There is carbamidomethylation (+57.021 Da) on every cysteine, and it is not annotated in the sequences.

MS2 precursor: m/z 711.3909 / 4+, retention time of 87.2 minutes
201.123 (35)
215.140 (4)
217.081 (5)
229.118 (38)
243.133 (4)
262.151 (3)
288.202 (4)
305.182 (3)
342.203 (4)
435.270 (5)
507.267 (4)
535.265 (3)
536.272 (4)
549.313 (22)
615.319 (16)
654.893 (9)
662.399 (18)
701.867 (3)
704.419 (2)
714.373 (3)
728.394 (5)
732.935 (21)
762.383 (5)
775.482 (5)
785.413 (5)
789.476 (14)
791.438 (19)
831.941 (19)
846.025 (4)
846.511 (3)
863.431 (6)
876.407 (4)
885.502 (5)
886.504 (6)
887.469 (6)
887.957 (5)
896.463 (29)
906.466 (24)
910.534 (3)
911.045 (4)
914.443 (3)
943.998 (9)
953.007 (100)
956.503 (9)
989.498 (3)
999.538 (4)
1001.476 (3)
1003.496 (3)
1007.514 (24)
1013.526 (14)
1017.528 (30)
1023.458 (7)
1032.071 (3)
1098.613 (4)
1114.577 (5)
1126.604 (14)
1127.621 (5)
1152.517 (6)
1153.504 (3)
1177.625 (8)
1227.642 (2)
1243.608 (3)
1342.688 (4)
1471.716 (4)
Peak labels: 732.935 (b15++); 615.319 (y6); 789.476 (b16++); 654.893 (b13++); 1023.458 (y9); 863.431 (y8); 1152.517 (y10); 762.383 (y7); 846.025 (b17++); 910.534 (b18++); 1032.071 (b20-H2O++); 704.419 (b14++)
Best hit: RPLRSSGVALSIAVGLLECTFPNTGAR
Confidence: 90%
Modified residues: only the fixed ones | Calculated mass: 2841.5283 Da | Bonds covered: 9 of 26 | Protein: Protein transport protein Sec23A (Sec23a, Q01405) | Position in protein: 259-285 | Order not fixed by the main ion series: R1-A13, P22-R27
Probable co-eluting peptide: VELESRLEGLTDEINFLR/3 at m/z 711.71, with 229.118 (b2); 288.202 (y2); 342.203 (b3); 435.270 (y3); 549.313 (y4); 662.399 (y5); 714.373 (b6); 791.438 (y6); 906.466 (y7); 956.503 (b8); 1007.514 (y8); 1013.526 (b9); 1126.604 (b10); 1342.688 (b12); 1471.716 (b13)

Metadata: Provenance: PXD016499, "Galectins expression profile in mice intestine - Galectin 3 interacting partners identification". The sample was prepared from Mus musculus. Sample conditions: strain: C57BL/6; material: jejunum enterocytes. The proteins had been digested by trypsin. Fragmentation | HCD.